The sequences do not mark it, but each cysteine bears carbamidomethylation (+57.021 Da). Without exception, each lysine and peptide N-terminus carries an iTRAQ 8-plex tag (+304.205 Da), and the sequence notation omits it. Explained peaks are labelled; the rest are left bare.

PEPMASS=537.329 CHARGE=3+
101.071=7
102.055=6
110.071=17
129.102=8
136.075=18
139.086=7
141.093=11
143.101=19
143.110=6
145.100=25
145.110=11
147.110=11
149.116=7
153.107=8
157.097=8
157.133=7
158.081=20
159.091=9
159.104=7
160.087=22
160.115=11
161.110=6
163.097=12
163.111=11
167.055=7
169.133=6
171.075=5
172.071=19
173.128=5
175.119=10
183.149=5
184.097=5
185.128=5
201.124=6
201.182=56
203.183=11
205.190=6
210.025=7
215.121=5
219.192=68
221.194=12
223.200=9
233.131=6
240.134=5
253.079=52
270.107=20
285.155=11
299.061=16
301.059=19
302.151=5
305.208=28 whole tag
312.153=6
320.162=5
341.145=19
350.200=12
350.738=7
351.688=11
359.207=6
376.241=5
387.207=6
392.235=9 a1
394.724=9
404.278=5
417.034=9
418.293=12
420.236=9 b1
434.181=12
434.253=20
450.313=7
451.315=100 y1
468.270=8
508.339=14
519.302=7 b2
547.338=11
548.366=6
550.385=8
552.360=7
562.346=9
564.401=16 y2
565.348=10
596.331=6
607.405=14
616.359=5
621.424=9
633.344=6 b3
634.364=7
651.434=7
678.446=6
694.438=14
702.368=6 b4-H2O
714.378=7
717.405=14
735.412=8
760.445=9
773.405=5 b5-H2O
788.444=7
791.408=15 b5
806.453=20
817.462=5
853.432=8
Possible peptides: {"DVNSAIAAIK": "90%"}
Modified residues: only the fixed ones
Formula: C57[13C]14H124N18[15N]2O21
Theoretical neutral mass: 1608.9660 Da
Explained intensity: 16%
Cleavages seen: 6 of 9
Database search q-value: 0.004
Source protein: Tubulin alpha chain (C7M84_024387, A0A3R7MH61)
Residues: 350-359
Residues whose order the peaks leave open: S4-A5, I6-A8
Likely co-fragmented peptide: ELSTALSGVK [z=3] - b2 547.338, y2 550.385, y3 607.405, b3 634.364, y4 694.438, b4 735.412, b5 806.453

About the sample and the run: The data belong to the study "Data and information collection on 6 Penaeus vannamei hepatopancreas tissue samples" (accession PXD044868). The sample was sourced from Penaeus vannamei. Proteins were cut into peptides with trypsin. Recorded on Q Exactive HF.